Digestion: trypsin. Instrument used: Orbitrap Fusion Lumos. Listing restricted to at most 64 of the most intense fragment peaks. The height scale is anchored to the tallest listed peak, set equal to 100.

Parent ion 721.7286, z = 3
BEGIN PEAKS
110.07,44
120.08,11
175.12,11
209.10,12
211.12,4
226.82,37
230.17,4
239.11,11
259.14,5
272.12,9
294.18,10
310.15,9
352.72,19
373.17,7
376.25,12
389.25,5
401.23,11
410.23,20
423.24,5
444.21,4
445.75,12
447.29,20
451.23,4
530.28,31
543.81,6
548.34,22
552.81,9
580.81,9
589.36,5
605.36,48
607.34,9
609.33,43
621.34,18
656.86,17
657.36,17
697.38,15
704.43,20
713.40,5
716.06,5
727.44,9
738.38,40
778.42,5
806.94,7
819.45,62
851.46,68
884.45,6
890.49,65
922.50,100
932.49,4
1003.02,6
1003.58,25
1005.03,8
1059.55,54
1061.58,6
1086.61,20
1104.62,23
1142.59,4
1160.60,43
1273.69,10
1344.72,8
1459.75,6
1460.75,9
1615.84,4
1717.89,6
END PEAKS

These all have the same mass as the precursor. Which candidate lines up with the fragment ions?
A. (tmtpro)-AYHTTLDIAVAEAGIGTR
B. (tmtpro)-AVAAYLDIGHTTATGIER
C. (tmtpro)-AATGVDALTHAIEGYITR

C.

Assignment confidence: confident, 99%
Fragment matches:
922.50: y8
851.46: y7
890.49: b7
819.45: b6
1059.55: y9
605.36: b4
110.07: imm(H)
1160.60: y10
609.33: y5
738.38: y6
530.28: y9²⁺
1003.58: b8
1104.62: b9
548.34: b3
447.29: b2
704.43: b5
1086.61: b9-H2O
621.34: b10²⁺
657.36: b11²⁺ isotope
656.86: b11²⁺
376.25: b1
209.10: internal-HA
175.12: y1
239.11: internal-TH
1273.69: y11
1460.75: y13 isotope
310.15: internal-THA
580.81: y10²⁺
272.12: internal-GVD
1344.72: y12
373.17: internal-TGVD
1459.75: y13
389.25: y3
259.14: y2-NH3
423.24: internal-ALTH
713.40: b12²⁺
211.12: internal-TH-CO
1615.84: y15
451.23: internal-HAIE
1142.59: y10-H2O